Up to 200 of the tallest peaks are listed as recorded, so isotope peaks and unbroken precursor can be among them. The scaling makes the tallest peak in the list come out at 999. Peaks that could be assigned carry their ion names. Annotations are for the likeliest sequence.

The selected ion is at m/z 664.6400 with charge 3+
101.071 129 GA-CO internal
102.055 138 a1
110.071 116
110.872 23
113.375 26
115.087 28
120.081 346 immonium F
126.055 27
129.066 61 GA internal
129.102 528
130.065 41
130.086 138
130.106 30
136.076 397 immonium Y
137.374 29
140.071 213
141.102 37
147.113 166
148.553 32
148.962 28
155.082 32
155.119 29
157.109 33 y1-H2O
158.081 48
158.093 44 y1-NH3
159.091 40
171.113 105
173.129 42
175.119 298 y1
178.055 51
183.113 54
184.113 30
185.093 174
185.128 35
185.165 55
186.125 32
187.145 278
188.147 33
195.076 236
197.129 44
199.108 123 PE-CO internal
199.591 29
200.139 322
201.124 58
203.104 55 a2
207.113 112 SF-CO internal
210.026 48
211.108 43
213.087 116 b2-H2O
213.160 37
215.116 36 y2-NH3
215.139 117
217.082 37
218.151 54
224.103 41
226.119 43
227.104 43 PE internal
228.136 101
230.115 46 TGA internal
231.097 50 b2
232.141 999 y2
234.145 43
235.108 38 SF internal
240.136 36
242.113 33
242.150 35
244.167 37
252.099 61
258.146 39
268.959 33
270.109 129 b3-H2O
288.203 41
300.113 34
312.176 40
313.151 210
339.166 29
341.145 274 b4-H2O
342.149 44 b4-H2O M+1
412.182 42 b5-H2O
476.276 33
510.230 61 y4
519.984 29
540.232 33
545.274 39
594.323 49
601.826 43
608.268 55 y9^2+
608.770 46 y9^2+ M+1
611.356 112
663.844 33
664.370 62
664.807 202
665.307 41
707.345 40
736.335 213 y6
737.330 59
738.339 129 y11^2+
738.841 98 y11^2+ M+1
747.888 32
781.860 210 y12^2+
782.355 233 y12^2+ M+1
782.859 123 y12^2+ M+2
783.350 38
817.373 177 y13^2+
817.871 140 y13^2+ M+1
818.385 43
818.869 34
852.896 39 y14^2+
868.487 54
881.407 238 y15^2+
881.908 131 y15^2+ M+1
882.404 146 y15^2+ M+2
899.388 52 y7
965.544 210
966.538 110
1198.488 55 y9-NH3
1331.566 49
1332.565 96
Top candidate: ETGAASFLC[Carbamidomethyl]RYPEYDGR
Confidence: 90%
Lower-ranked matches: none in contention
Chemical formula: C86H126N24O29S
Taxon: Homo sapiens
Neutral mass: 1990.898 Da
Order not shown by the fragments: E1-T2, F7-L8, C9-R10, P12-E13, Y14-D15

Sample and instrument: The biological source of the sample is Homo sapiens. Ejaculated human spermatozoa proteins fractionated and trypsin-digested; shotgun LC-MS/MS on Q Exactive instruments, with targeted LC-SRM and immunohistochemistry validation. Recorded for this sample: material: ejaculated spermatozoa. The proteins were cleaved with trypsin. For these spectra the fragmentation method was HCD.